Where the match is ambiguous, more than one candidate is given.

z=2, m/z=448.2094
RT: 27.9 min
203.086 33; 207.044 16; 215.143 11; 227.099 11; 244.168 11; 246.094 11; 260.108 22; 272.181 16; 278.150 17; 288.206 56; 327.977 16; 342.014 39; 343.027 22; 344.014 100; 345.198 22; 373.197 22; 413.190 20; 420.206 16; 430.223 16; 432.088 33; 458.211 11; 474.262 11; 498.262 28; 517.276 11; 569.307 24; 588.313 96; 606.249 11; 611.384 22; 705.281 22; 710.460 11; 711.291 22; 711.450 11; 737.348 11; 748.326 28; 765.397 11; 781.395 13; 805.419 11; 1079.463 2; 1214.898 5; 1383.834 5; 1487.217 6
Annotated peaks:
y2 +IR 288.206
y4 +AD 474.262
y6 +GG 588.313
y7 +C(+57.02) 748.326
Best candidate: FC(+57.02)GGADIR [fairly high, 95%]
Mods: carbamidomethylation on C2 | Mass error: +2.7 ppm | Intensity explained: 22% | Backbone bonds with an ion: 4 of 7 | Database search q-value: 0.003 | Order not shown by the fragments: A5-D6, I7-R8

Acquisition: The sample comes from Oncorhynchus mykiss. Sample details: material: posterior intestinal mucosa; treatment: Yersinia ruckeri biotype 1 (CSF007-82) bath exposure; time: 3 days post exposure; extract: FASP tryptic digest. Enzyme used for proteolysis: trypsin. Acquired on TripleTOF 5600.